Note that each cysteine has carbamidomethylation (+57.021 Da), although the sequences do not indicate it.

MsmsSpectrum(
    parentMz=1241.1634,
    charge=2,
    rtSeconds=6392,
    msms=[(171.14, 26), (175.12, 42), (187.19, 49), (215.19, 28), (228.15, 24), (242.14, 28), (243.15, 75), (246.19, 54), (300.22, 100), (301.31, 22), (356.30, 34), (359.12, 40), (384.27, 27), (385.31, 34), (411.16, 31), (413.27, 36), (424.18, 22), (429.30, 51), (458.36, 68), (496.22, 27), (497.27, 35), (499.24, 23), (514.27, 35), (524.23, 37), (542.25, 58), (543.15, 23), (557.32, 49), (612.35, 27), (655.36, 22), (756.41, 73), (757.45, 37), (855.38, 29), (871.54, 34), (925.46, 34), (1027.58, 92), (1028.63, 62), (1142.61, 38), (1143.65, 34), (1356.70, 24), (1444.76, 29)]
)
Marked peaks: y_1 +R 175.12, y_2 +A 246.19, y_3 +I 359.12, y_4 +V 458.36, y_5 +V 557.32, y_7 +QA 756.41, y_8 +D 871.54, y_10 +GV 1027.58, y_11 +D 1142.61, y_13 +DV 1356.70, b_2 +IE 243.15, b_3 +L 356.30, b_4 +G 413.27, b_5 +E 542.25, b_6 +I 655.36, b_9 +QAA 925.46, y_2-18 228.15, y_12-18^2+ 612.35, b_5-18 524.23, a_2 215.19, a_5 514.27, b_5 M+1 543.15, y_7 M+1 757.45, y_10 M+1 1028.63, y_11 M+1 1143.65
Candidate peptides:
  IELGEIQAALSDVDGVDQAVVIAR (99%)
Mods: none
Monoisotopic mass: 2480.3122 Da
Mass error: +0.0 ppm
Matched intensity: 67%
Bonds covered: 16 of 23
Source protein: Linear gramicidin synthetase subunit D (mps2, Q3L891)
Precursor neutral mass: 2480.312 Da
Residues the ladder does not order: I1-E2, Q7-A9, L10-S11, D12-V13, G15-V16, Q18-A19

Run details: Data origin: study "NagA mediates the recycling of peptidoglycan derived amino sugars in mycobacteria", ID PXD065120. Biological source: Mycolicibacterium smegmatis. The sample: material: whole cells; medium: Middlebrook 7H9; time: mid-exponential phase (OD600 0.8); genotype: nagA deletion mutant. Proteins were proteolysed with trypsin. What were the spectra measured on? Orbitrap Fusion. Fragment masses are of low resolution, good to about 0.5 m/z.